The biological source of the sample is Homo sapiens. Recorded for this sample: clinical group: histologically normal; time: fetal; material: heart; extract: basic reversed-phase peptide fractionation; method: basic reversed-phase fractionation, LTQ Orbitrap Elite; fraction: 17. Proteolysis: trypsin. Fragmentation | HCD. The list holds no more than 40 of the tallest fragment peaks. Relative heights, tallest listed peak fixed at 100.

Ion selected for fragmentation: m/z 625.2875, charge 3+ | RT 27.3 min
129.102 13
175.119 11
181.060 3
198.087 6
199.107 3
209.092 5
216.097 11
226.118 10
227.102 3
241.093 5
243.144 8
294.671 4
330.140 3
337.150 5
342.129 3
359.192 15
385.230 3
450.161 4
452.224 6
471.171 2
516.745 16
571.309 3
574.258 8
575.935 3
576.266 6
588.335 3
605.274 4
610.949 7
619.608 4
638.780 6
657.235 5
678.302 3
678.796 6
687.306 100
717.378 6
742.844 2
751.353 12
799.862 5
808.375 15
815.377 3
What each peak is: 175.119 (y1), 199.107 (int(PE-28)), 209.092 (int(PE-18)), 227.102 (int(PE)), 241.093 (b2-18), 243.144 (int(NK)), 294.671 (y4(2+)), 342.129 (int(PED)), 359.192 (y5(2+)), 385.230 (y3-17), 452.224 (y7(2+)), 471.171 (int(PEDE)), 516.745 (y8(2+)), 571.309 (y4-17), 574.258 (y9(2+)), 588.335 (y4), 619.608 (prec-17(3+)), 638.780 (y10(2+)), 657.235 (int(PEDEAD)), 678.302 (y11-18(2+)), 678.796 (y11-17(2+)), 687.306 (y11(2+)), 717.378 (y5), 742.844 (y12-17(2+)), 751.353 (y12(2+)), 799.862 (y13-17(2+)), 808.375 (y13(2+)), 815.377 (y6-17)
Interpretation: (+43.01)-SQNKPEDEADEWARR
Confidence in the match: 0.99
PTMs: carbamylation on the N-terminus
Elemental formula: C76H116N26O30
Theoretical neutral mass: 1872.8351 Da
Cleavages seen: 10 of 14
Protein: LIM domain-binding protein 3 (LDB3, O75112)
Position in protein: 252-266
Organism: Homo sapiens
Measured neutral mass: 1872.841 Da